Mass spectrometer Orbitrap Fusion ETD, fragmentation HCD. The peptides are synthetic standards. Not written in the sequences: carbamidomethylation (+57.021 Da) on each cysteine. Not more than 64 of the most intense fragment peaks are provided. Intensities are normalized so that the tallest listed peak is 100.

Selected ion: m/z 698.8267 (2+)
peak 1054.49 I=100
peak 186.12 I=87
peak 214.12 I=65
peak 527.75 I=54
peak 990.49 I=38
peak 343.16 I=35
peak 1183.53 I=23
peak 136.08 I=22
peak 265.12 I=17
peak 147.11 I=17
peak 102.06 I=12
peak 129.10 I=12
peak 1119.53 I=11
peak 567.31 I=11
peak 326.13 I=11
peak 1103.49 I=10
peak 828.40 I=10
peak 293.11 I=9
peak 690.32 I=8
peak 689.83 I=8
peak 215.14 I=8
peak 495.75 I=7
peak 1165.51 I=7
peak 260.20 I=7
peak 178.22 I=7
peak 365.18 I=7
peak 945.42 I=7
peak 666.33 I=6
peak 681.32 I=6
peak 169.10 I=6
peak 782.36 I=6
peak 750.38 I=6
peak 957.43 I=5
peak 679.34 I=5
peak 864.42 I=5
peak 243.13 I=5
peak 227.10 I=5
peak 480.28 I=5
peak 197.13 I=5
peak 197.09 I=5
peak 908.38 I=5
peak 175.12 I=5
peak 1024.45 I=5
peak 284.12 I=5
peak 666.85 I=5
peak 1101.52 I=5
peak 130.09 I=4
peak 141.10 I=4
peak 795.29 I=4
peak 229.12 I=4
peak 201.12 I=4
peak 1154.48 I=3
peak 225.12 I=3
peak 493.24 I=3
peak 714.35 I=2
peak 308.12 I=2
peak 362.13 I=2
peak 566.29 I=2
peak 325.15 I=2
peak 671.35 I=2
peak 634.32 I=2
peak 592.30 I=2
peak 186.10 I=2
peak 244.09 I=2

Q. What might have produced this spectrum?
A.
  NVEPENM[+15.9949]SGYIK (99%)

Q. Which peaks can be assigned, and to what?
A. 1054.49 y9, 186.12 a2, 214.12 b2, 527.75 y9++, 990.49 y9-CH4SO, 343.16 b3, 1183.53 y10, 136.08 imm Y, 147.11 y1, 102.06 imm E, 129.10 y1-H2O, 1119.53 y10-CH4SO, 567.31 y5, 326.13 b3-NH3, 828.40 y7, 495.75 y9-CH4SO++, 1165.51 y10-H2O, 260.20 y2, 957.43 y8, 227.10 int. EP, 480.28 y4, 197.09 b2-NH3, 130.09 y1-NH3, 229.12 int. VE, 201.12 int. VE-CO, 714.35 y6, 308.12 int. SGY, 325.15 b3-H2O, 244.09 int. EN

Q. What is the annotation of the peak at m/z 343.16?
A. At m/z 343.16 the ion is b3, which denotes the first 3 residues (NVE), charge 1+.

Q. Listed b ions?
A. b2 and b3.

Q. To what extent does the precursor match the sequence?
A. Since the calculated m/z is 698.8243, the error works out to +3.4 ppm.